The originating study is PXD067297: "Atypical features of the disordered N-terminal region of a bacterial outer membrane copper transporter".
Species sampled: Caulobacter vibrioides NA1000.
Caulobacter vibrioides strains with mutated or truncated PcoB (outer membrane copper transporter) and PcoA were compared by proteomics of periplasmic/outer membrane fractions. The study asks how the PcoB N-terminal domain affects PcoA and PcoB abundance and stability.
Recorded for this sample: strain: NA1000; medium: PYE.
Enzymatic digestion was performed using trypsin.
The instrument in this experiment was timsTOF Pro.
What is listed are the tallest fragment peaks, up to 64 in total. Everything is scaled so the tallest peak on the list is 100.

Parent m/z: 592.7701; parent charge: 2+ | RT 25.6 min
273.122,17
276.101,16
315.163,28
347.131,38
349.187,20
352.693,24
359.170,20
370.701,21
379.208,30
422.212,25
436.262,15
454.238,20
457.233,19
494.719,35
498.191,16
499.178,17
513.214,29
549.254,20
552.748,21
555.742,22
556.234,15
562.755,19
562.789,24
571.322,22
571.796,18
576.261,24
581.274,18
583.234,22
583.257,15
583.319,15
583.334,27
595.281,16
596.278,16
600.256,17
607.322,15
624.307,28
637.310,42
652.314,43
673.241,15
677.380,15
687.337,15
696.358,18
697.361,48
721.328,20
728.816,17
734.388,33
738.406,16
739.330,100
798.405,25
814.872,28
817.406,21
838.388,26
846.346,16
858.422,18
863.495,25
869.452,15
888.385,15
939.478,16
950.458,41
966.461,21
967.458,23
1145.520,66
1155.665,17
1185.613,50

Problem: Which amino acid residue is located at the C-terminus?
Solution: It is arginine (R).

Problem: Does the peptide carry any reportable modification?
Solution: The answer is no.

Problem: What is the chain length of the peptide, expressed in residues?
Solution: Its length is 12 residues.

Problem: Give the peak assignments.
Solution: b3+ at 276.10, y3+ at 379.21, y11++ at 549.25, y7-H2O+ at 721.33, y7+ at 739.33, y10+ at 966.46, y10+ isotope at 967.46

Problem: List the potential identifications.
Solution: SMGAVSASDFGR (high, 99%)

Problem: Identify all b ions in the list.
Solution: b3.